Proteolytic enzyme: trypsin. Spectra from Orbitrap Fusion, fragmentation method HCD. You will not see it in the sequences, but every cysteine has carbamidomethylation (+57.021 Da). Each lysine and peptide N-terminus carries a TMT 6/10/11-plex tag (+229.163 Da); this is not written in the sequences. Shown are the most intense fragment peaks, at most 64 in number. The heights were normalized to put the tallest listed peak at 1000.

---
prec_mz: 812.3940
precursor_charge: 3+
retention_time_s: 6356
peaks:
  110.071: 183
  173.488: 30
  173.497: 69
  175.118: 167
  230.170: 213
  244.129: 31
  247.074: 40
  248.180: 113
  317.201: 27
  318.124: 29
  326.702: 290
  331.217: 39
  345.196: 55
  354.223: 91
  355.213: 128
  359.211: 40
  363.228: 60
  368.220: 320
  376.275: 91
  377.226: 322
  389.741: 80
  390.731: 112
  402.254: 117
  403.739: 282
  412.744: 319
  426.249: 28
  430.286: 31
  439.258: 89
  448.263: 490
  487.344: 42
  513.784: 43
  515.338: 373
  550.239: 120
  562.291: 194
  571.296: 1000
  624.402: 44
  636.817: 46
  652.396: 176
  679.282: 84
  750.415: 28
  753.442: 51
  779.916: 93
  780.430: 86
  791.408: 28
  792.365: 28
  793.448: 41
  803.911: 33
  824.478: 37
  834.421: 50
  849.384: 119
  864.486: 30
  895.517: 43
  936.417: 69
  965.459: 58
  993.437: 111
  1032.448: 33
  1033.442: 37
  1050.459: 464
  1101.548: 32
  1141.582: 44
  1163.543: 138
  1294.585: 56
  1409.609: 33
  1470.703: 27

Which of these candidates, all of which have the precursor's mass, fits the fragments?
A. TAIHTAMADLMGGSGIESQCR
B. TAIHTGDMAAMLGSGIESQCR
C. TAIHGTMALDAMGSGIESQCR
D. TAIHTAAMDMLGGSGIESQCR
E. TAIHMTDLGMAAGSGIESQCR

Choice D, TAIHTAAMDMLGGSGIESQCR.

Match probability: 0.99
Ion assignments:
110.071,H immonium
175.118,y1
230.170,tag ion
244.129,internal TAA
247.074,internal MD
318.124,y2-NH3
326.702,b4++
331.217,b1
368.220,b5-H2O++
377.226,b5++
402.254,b2
403.739,b6-H2O++
412.744,b6++
439.258,b7-H2O++
448.263,b7++
487.344,a3
513.784,b8++
515.338,b3
550.239,y4
562.291,b9-H2O++
571.296,b9++
624.402,a4
636.817,b10++
652.396,b4
679.282,y5
753.442,b5
792.365,y6
824.478,b6
849.384,y7
895.517,b7
936.417,y8
993.437,y9
1032.448,y10-H2O
1033.442,y10-NH3
1050.459,y10
1141.582,b9
1163.543,y11
1294.585,y12
1409.609,y13